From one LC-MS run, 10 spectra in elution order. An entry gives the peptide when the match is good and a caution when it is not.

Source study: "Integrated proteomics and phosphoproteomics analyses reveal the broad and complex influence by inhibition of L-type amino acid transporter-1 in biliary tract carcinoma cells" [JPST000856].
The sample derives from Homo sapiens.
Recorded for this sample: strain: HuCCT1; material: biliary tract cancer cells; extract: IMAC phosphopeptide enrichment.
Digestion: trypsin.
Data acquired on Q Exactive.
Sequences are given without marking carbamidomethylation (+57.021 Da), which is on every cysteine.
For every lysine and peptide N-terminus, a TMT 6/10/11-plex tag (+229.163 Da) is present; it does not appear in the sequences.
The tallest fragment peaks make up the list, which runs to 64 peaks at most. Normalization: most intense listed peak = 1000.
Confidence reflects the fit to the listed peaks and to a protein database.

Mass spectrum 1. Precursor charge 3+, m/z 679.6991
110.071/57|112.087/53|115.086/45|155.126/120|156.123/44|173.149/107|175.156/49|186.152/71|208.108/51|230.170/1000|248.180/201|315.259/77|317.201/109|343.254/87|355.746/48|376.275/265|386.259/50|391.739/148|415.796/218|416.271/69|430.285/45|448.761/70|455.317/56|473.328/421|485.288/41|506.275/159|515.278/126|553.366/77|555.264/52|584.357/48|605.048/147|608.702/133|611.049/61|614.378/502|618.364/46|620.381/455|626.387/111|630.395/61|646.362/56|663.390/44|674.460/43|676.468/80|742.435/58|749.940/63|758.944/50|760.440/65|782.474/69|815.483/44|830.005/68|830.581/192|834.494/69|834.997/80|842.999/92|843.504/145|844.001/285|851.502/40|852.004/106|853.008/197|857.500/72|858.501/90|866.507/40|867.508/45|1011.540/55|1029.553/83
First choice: ISSERS(ph)GT(ph)PKK
ID confidence: 75%
Not ruled out: ISS(ph)ERSGT(ph)PKK - 10%
Observed mass: 2036.075 Da
Annotated peaks for the leading candidate: imm R-NH3 112.087, cleaved tag 230.170, a1 315.259, b1 343.254, y1 376.275, y3++ 415.796, b2 430.285, b8-H3PO4++ 555.264, a4 618.364, b4 646.362, y3 830.581

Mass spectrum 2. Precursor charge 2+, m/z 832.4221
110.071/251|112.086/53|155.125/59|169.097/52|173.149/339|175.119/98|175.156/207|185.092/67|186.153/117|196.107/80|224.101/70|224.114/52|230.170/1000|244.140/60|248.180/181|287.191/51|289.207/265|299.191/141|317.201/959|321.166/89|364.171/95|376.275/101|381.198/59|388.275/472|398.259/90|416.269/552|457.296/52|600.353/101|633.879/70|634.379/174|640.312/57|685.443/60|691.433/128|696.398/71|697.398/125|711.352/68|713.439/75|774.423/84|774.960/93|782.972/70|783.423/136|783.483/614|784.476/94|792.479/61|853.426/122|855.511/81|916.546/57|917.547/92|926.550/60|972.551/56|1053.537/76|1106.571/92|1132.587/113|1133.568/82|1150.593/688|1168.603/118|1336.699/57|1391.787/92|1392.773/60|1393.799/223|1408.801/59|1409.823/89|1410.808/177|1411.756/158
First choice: SVPSIAAATGTHS(ph)R
ID confidence: 90%
Mods: phosphorylation on S13
Molecular formula: C64[13C]4H116N20[15N]O25P
Error: +0.2 ppm
Share of listed intensity explained: 53%
Observed mass: 1662.830 Da
Annotated peaks: imm H 110.071, imm R-NH3 112.086, y1 175.119, internal PS 185.092, cleaved tag 230.170, y2-H3PO4 244.140, a1 289.207, b1 317.201, y3-H3PO4 381.198, a2 388.275, b2-H2O 398.259, b2 416.269, b4 600.353, y6-H3PO4 640.312, a5 685.443, y7-H3PO4 711.352, b5 713.439, b6 784.476, y9-H3PO4 853.426, b7 855.511, b8 926.550, y11-H3PO4 1053.537, y12-H3PO4 1150.593

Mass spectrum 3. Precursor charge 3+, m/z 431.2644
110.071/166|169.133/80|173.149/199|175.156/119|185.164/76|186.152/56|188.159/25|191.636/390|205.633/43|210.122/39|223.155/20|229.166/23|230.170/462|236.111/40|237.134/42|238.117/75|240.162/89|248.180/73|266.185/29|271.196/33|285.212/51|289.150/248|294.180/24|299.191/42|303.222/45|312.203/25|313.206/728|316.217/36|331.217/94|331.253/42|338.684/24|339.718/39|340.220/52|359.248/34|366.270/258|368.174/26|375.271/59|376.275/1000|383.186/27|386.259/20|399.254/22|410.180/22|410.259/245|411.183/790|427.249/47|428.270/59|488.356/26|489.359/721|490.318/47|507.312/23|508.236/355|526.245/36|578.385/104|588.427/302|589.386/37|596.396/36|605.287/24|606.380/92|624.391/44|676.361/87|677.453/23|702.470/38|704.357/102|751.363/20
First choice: T(ph)PPVVIK
ID confidence: 99%
Mods: phosphorylation on T1
Molecular formula: C52[13C]8H105N10[15N]2O16P
Error: -0.3 ppm
Share of listed intensity explained: 52%
Observed mass: 1290.771 Da
Annotated peaks: cleaved tag 230.170, internal PPV 294.180, y1-NH3 359.248, y1 376.275, a1 383.186, b2-H3PO4 410.259, b1 411.183, y2 489.359, b3-H3PO4 507.312, b2 508.236, y3 588.427, b3 605.287, b4-H3PO4 606.380, a4 676.361, b4 704.357

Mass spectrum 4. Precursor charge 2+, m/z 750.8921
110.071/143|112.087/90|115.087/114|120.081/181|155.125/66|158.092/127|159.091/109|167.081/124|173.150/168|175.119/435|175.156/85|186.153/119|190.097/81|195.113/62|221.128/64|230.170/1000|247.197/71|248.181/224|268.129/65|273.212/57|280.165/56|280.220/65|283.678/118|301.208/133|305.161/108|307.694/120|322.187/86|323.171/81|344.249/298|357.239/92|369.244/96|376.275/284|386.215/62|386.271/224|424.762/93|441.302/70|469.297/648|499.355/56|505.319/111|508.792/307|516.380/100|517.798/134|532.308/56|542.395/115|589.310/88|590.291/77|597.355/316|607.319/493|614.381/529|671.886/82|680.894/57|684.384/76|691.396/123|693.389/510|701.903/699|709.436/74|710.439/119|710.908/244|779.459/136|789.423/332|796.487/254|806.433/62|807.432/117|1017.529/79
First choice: RIDIS(ph)PSTFR
ID confidence: 99%
Mods: phosphorylation on S5
Molecular formula: C60[13C]4H107N17[15N]O21P
Error: -0.3 ppm
Share of listed intensity explained: 46%
Observed mass: 1499.770 Da
Annotated peaks: imm R-NH3 112.087, imm F 120.081, y1-NH3 158.092, y1 175.119, cleaved tag 230.170, y2-NH3 305.161, y2 322.187, b1 386.271, b2 499.355, y5-H2O 589.310, b3-NH3 597.355, y5 607.319, b3 614.381, precursor-H3PO4++ 701.903, b4-NH3 710.439, y7-H3PO4 789.423, b5-H3PO4 796.487, y9-H3PO4 1017.529

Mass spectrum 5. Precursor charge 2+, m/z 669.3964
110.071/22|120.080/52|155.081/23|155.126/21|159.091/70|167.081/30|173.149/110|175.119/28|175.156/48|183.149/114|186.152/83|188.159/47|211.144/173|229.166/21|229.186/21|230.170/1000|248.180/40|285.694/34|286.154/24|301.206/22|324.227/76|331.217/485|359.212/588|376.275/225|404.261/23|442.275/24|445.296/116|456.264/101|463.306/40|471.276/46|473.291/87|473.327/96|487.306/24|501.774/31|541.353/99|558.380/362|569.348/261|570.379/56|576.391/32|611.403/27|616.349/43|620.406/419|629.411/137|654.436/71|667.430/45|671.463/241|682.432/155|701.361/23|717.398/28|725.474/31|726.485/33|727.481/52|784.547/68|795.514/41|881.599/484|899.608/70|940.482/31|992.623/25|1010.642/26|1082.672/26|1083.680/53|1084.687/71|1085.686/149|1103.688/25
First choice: EPLIIS(ph)K
ID confidence: 85%
Not ruled out: EPLILS(ph)K - 15%
Mods: phosphorylation on S6
Molecular formula: C53[13C]8H107N10[15N]2O18P
Error: +0.7 ppm
Share of listed intensity explained: 71%
Observed mass: 1336.778 Da
Annotated peaks for the leading candidate: internal PL-CO 183.149, internal PL 211.144, cleaved tag 230.170, internal PLI 324.227, a1 331.217, b1 359.212, y1 376.275, y2-H3PO4 445.296, b2 456.264, a3 541.353, y3-H3PO4 558.380, b3 569.348, precursor-H3PO4++ 620.406, a4 654.436, y4-H3PO4 671.463, b4 682.432, y5-H3PO4 784.547, b5 795.514, y6-H3PO4 881.599

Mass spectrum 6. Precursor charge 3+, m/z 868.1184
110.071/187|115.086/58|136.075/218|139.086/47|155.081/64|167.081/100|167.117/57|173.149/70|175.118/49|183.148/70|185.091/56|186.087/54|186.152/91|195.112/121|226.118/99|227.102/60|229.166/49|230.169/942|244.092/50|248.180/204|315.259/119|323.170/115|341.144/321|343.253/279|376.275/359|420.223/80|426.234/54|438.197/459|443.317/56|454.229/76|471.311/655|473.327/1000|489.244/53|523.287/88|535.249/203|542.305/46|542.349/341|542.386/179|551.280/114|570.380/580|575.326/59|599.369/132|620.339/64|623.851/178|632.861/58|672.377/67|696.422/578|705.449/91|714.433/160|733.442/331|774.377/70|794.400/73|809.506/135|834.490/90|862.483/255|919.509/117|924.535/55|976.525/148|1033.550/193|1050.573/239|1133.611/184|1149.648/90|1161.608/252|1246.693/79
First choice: LQVYEGGGQPPPQDLPGS(ph)PK
ID confidence: 99%
Mods: phosphorylation on S18
Molecular formula: C108[13C]8H183N26[15N]2O37P
Error: +3.4 ppm
Share of listed intensity explained: 84%
Observed mass: 2601.333 Da
Annotated peaks: imm Y 136.075, internal PG 155.081, internal PP-CO 167.117, internal GQ 186.087, internal PP 195.112, internal QP 226.118, cleaved tag 230.169, internal QD 244.092, a1 315.259, internal QPP 323.170, internal PQD 341.144, b1 343.253, y1 376.275, internal QPPP 420.223, internal PPQD 438.197, a2 443.317, internal PQDL 454.229, b2 471.311, y2 473.327, internal PPPQD 535.249, y3-H3PO4 542.349, a3 542.386, internal PPQDL 551.280, b3 570.380, y9-H3PO4++ 575.326, y4-H3PO4 599.369, y10-H3PO4++ 623.851, y11-H3PO4++ 672.377, y5-H3PO4 696.422, a4 705.449, b4 733.442, y5 794.400, y6-H3PO4 809.506, a5 834.490, b5 862.483, b6 919.509, y7-H3PO4 924.535, b7 976.525, b8 1033.550, a9 1133.611, y9-H3PO4 1149.648, b9 1161.608, y10-H3PO4 1246.693

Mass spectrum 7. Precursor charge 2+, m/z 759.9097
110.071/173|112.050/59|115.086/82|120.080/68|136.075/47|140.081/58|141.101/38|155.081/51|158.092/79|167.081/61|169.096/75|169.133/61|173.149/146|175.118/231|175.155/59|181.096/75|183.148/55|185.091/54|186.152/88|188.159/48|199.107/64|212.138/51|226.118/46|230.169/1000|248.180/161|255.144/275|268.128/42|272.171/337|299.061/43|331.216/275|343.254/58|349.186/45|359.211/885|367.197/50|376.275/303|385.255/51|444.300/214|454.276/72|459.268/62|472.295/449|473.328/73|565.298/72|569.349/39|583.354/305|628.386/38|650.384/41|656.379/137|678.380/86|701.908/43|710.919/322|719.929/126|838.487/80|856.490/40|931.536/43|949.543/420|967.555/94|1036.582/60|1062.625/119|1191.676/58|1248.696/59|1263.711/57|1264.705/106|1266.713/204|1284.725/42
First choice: EIPSLS(ph)PTIPR
ID confidence: 98%
Mods: phosphorylation on S6
Molecular formula: C62[13C]4H113N15[15N]O22P
Error: -0.6 ppm
Share of listed intensity explained: 64%
Observed mass: 1517.805 Da
Annotated peaks: y1-NH3 158.092, internal PS-H2O 167.081, y1 175.118, internal PT-H2O 181.096, internal PS 185.091, internal PT 199.107, cleaved tag 230.169, y2-NH3 255.144, y2 272.171, a1 331.216, b1 359.211, y3 385.255, a2 444.300, b2 472.295, b3 569.349, y5 583.354, a4 628.386, b4 656.379, precursor-H3PO4++ 710.919, b6-H3PO4 838.487, y9-H3PO4 949.543, b8-H3PO4 1036.582, y10-H3PO4 1062.625

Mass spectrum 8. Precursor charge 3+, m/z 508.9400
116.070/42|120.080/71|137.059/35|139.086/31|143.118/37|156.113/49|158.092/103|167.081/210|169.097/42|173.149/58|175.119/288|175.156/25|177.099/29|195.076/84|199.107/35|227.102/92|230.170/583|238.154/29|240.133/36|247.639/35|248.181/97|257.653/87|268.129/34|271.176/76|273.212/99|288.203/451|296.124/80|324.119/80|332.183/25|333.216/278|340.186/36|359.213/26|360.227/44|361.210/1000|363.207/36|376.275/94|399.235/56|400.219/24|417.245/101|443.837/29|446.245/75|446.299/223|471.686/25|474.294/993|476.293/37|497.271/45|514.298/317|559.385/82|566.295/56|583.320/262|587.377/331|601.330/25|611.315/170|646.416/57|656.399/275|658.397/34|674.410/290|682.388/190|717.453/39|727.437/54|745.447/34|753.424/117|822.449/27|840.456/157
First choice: MLISAVS(ph)PEIR
ID confidence: 99%
Mods: phosphorylation on S7
Molecular formula: C61[13C]4H115N15[15N]O21PS
Error: -0.3 ppm
Share of listed intensity explained: 78%
Observed mass: 1523.798 Da
Annotated peaks: y1-NH3 158.092, y1 175.119, internal PE-CO 199.107, internal PE 227.102, cleaved tag 230.170, y4++ 257.653, y2-NH3 271.176, y2 288.203, a1 333.216, internal PEI 340.186, b1 361.210, y3-H2O 399.235, y3-NH3 400.219, y3 417.245, a2 446.299, b2 474.294, y4-NH3 497.271, y4 514.298, a3 559.385, y5-H3PO4 583.320, b3 587.377, a4 646.416, b4-H2O 656.399, b4 674.410, y6-H3PO4 682.388, a5 717.453, b5-H2O 727.437, b5 745.447, y7-H3PO4 753.424, y8-H3PO4 840.456

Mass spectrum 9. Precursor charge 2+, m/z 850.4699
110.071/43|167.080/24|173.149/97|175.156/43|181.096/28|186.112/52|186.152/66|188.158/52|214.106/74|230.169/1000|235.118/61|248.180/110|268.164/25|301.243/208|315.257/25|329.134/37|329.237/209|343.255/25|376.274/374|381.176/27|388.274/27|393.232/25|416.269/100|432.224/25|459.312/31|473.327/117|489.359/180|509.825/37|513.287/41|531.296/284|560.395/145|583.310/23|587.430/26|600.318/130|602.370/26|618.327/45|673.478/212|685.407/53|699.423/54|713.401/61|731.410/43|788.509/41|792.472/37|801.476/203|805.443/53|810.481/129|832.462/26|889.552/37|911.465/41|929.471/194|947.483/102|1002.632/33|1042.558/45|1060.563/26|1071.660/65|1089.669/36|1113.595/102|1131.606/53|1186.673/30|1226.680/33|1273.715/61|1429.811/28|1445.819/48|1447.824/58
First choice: VSDS(ph)LTDLALK
ID confidence: 70%
Not ruled out: VSDSLT(ph)DLALK - 25%
Observed mass: 1698.925 Da
Annotated peaks for the leading candidate: cleaved tag 230.169, a1 301.243, b1 329.237, y1 376.274, a2 388.274, b2 416.269, y2 489.359, b3-H2O 513.287, b3 531.296, y3 560.395, b4-H3PO4 600.318, y4 673.478, b5-H3PO4 713.401, y5 788.509, precursor-H3PO4++ 801.476, y6 889.552, b7-H3PO4 929.471, y7 1002.632, b8-H3PO4 1042.558, y8-H3PO4 1071.660, b9-H3PO4 1113.595, b10-H3PO4 1226.680, y10-H3PO4 1273.715

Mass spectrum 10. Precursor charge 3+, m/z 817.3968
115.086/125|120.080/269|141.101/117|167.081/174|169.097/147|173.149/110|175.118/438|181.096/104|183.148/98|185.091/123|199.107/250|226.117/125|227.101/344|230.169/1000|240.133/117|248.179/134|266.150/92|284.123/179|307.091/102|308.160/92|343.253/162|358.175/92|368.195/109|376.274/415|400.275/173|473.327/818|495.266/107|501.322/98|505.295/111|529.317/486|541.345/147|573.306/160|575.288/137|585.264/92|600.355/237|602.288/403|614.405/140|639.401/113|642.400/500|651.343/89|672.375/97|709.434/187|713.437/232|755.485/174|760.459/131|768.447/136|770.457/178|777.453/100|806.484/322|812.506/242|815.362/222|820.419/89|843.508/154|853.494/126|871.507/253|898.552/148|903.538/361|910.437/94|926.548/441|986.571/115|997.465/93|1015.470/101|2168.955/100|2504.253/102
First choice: LGELLGNPEGQSLGSS(ph)PSQDR
ID confidence: 75%
Not ruled out: LGELLGNPEGQSLGS(ph)SPSQDR - 25%
Observed mass: 2449.169 Da
Annotated peaks for the leading candidate: y1 175.118, cleaved tag 230.169, internal PEG 284.123, b1 343.253, b2 400.275, a3 501.322, b3 529.317, y5-NH3 585.264, y5 602.288, a4 614.405, b4 642.400, b5 755.485, b6 812.506, y8-H3PO4 815.362, a7 898.552, b7 926.548, y10-H3PO4 1015.470